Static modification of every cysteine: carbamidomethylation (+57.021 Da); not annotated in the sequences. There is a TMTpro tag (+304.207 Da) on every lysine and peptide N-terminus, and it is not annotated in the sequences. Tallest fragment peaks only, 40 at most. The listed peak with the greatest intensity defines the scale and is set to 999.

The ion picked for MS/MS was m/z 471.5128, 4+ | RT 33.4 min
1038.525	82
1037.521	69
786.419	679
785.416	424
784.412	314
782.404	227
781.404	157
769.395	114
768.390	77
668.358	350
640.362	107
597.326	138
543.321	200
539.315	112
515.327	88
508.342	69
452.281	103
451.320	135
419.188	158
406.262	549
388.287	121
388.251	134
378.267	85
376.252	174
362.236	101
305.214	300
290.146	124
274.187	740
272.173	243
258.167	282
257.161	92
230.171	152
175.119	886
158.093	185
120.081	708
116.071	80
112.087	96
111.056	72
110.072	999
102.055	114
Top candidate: THFGGLKDEDR
How sure: confident
Mods: only the fixed ones
Calculated monoisotopic mass: 1882.0194 Da
Mass error: +1.4 ppm
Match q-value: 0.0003
Source protein: NADH dehydrogenase [ubiquinone] flavoprotein 1, mitochondrial (At5g08530, Q9FNN5)
Location: 53-63
Protein's organism: Arabidopsis thaliana
Residues whose order the peaks leave open: G4-D8
Peak identities: Imm-H at 110.07 | y_1 at 175.12 | Imm-F at 120.08 | b_5-H2O at 786.42 | b_1 at 406.26 | tag ion at 305.21 | b_2 at 543.32 | y_1-NH3 at 158.09 | y_3 at 419.19 | y_8++ at 597.33 | y_2 at 290.15 | Imm-E at 102.06 | Imm-R-NH3 at 112.09 | a_2 at 515.33 | a_1 at 378.27

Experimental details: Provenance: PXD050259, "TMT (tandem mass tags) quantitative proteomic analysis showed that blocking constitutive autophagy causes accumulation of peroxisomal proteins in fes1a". Organism(s): Arabidopsis thaliana. Sample details: material: seedlings; medium: MS solid medium. Digestion was done with trypsin. Instrument: Q Exactive HF, HCD.